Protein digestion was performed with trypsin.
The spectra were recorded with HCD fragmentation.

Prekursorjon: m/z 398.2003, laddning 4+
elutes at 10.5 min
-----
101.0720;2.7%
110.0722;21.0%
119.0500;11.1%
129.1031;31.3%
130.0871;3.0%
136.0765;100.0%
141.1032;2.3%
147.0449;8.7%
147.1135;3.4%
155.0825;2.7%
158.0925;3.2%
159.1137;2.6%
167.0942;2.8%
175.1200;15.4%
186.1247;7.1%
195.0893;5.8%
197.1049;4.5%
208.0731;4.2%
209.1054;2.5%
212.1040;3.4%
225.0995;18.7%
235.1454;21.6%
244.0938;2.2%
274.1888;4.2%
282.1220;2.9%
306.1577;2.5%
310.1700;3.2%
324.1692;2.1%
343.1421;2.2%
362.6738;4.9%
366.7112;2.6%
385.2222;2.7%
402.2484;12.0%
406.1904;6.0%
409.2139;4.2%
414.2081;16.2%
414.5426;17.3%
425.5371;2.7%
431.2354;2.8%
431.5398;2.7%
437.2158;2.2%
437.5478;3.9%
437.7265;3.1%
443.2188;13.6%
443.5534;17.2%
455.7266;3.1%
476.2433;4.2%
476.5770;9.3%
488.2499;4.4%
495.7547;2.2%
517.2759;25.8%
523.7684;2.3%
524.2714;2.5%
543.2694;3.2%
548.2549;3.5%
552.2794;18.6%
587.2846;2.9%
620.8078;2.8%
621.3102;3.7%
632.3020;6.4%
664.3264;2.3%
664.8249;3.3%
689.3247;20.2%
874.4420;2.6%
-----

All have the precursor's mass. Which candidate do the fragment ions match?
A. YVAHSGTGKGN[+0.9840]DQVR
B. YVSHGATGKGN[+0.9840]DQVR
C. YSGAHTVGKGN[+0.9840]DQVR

Final answer: B, YVSHGATGKGN[+0.9840]DQVR.

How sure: almost certain
Annotated peaks: 136.0765 (Y immonium), 517.2759 (y4), 235.1454 (a2), 110.0722 (H immonium), 689.3247 (y6), 225.0995 (internal SH), 552.2794 (y11 2+), 414.5426 (y12 3+ isotope), 443.5534 (y13 3+ isotope), 414.2081 (y12 3+), 175.1200 (y1), 443.2188 (y13 3+), 402.2484 (y3), 186.1247 (internal GK), 632.3020 (y5), 195.0893 (internal HG), 197.1049 (internal SH-CO), 488.2499 (y9 2+), 476.2433 (y14 3+), 409.2139 (y7 2+), 274.1888 (y2), 621.3102 (y12 2+ isotope), 664.8249 (y13 2+ isotope), 543.2694 (y11-H2O 2+), 158.0925 (y1-NH3), 437.7265 (y8 2+), 282.1220 (internal SHG), 620.8078 (y12 2+), 167.0942 (internal HG-CO), 101.0720 (Q immonium), 385.2222 (y3-NH3), 874.4420 (y8), 524.2714 (y10 2+ isotope), 306.1577 (internal VSH-H2O), 664.3264 (y13 2+), 523.7684 (y10 2+), 244.0938 (internal DQ), 324.1692 (internal VSH)